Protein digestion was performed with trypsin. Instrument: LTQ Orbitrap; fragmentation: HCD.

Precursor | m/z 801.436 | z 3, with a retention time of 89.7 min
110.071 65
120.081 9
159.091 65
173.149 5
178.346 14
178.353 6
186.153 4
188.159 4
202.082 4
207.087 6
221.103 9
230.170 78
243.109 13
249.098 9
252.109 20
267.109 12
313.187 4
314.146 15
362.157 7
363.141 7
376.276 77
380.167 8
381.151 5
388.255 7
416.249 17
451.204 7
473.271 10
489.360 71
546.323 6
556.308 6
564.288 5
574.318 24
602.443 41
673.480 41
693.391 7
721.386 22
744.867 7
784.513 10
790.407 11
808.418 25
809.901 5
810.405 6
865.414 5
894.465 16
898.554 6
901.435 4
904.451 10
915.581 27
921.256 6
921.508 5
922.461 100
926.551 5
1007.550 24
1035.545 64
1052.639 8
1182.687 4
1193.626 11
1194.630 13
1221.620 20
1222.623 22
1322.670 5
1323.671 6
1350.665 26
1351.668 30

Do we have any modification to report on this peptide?
Yes, this peptide has a TMT 6/10/11-plex tag on the N-terminus and a TMT 6/10/11-plex tag on K16.

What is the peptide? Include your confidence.
[TMT6plex]-WGTFSNLWEHNQAIIK[TMT6plex]
Estimated confidence: 0.99
Runners-up: none

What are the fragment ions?
376.28 y1, 489.36 y2, 602.44 y3, 673.48 y4, 915.58 y6, 1052.64 y7, 416.25 b1, 473.27 b2, 574.32 b3, 721.39 b4, 808.42 b5, 922.46 b6, 1035.55 b7, 1221.62 b8, 1350.67 b9, 865.41 b12++, 784.51 y5-NH3, 898.55 y6-NH3, 556.31 b3-H2O, 790.41 b5-H2O, 904.45 b6-H2O, 388.26 a1, 546.32 a3, 693.39 a4, 894.47 a6, 1007.55 a7, 1193.63 a8, 1322.67 a9, 202.08 internal SN, 243.11 internal NQ, 249.10 internal EH-H2O, 252.11 internal HN, 267.11 internal EH, 313.19 internal QAI, 314.15 internal NQA, 363.14 internal EHN-H2O, 380.17 internal HNQ, 381.15 internal EHN, 451.20 internal HNQA, 110.07 immonium H, 120.08 immonium F, 159.09 immonium W, 230.17 tag ion, 1194.63 a8 iso1, 1222.62 b8 iso1, 1323.67 a9 iso1, 1351.67 b9 iso1

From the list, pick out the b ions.
b1, b2, b3, b4, b5, b6, b7, b8, b9 and b12.

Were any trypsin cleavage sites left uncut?
Zero.